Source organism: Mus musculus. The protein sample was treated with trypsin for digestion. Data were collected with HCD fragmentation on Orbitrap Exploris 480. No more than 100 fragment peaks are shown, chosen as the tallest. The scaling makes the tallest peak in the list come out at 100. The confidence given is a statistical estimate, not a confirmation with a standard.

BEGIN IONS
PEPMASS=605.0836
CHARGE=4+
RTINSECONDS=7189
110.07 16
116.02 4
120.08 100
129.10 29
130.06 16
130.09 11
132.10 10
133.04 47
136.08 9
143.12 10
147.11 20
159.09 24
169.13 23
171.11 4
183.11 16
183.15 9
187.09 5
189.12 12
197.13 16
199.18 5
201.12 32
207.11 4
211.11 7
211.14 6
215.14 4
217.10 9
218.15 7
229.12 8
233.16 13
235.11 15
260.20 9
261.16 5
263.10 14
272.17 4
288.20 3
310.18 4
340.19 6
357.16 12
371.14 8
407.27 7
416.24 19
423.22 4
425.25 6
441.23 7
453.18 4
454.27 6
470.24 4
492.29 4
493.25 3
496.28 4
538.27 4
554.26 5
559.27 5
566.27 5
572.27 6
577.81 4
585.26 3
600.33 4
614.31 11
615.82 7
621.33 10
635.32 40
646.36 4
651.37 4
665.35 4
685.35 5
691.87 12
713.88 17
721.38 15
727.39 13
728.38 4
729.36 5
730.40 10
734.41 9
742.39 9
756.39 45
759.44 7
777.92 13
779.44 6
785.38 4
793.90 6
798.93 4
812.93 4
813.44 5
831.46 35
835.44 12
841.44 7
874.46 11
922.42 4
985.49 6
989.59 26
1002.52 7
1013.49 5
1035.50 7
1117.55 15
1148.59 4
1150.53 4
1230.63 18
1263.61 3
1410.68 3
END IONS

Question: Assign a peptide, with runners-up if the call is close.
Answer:
* FLKEQIKLDEGWVPLETMIK (confidence 0.99)

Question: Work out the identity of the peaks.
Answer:
imm F	120.08
y7	831.46
y1-H2O	129.10
imm W	159.09
y1	147.11
y7 2+	416.24
a2	233.16
y1-NH3	130.09
y5	621.33
y6	734.41
y2	260.20
b6	759.44
internal-PLET	441.23
internal-PLETM	572.27
internal-PLE	340.19
y7-H2O	813.44
b2	261.16
y4	492.29
b5	646.36
b11 2+	651.37
Further peaks fit a co-eluting peptide: EVC[Carbamidomethyl]PVLDQFLC[Carbamidomethyl]HVAK, 3+, precursor 605.64. Ions: y2 218.15, b2 229.12, y4 454.27, y5 614.31, y6 727.39, y7 874.46, y8 1002.52, y9 1117.55, y10 1230.63